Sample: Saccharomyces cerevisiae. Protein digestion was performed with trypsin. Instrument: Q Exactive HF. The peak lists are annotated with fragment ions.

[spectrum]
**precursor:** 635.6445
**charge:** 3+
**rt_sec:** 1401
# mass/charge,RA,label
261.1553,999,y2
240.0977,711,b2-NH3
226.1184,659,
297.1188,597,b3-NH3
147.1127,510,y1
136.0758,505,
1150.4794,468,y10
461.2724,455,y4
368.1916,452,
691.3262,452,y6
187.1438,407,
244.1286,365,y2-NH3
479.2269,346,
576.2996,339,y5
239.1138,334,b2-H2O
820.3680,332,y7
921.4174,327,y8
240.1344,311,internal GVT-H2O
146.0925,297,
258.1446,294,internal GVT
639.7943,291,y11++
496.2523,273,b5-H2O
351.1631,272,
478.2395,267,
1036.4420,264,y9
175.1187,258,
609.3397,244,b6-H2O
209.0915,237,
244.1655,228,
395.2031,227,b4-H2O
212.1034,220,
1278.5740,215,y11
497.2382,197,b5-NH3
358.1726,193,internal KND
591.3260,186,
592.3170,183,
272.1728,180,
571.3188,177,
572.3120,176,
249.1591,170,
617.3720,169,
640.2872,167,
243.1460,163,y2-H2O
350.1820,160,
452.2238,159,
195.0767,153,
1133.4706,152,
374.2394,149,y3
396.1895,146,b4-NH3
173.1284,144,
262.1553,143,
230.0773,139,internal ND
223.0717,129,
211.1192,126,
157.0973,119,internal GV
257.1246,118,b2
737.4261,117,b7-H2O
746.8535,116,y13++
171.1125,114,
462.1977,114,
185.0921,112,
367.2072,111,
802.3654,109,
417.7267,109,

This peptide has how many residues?
Residues: 17.

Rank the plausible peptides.
QQGVTIKNDTEDDSINK
ID confidence: 0.99

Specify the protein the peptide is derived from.
ARS-binding factor 1 (ABF1, P14164), residues 180 to 196.

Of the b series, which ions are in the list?
b2.

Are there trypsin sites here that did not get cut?
1, after K7.

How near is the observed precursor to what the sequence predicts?
Calculation gives m/z 635.6447, hence an error of -0.3 ppm.